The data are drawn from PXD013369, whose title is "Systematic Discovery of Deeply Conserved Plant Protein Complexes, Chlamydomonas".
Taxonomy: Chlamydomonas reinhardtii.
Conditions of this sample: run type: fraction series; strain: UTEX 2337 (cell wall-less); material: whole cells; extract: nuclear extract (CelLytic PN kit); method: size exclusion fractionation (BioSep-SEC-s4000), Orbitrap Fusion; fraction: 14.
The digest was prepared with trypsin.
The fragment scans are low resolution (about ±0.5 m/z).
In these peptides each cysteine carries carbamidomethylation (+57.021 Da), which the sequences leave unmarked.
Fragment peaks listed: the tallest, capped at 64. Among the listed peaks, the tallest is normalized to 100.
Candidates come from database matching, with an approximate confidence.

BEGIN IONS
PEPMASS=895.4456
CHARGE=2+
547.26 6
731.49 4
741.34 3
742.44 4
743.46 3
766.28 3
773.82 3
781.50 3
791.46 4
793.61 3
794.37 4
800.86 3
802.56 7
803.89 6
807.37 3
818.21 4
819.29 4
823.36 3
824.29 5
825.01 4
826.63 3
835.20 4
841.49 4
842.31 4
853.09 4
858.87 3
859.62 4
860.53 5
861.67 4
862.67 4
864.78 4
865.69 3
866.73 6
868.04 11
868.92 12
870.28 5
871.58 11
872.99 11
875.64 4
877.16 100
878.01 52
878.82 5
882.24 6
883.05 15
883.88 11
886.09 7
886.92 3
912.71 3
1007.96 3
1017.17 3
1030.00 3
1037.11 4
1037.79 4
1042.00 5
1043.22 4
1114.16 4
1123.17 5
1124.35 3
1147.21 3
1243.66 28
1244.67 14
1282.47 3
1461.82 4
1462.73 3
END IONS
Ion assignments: y6 at 742.44 | y7 +V at 841.49 | y11 at 1243.66 | y12 +W[Dioxidation] at 1461.82 | b5 at 547.26 | b7 +PF at 791.46 | b12 at 1282.47 | b8-H2O at 860.53 | y11 M+1 at 1244.67
Suggested sequence: DAAAW[Dioxidation]PFSAVAYVVYK, high
Mods: dioxidation on W5
Precursor mass error: +2.4 ppm
Bonds covered: 6 of 15
Protein: SRCR domain-containing protein (CHLRE_01g042300v5, A0A2K3E7I0)
Residues: 417-432
Species: Chlamydomonas reinhardtii
Neutral mass: 1788.877 Da
Order taken from the database: D1-A4, P6-F7, S8-A9, A11-Y12, V13-K16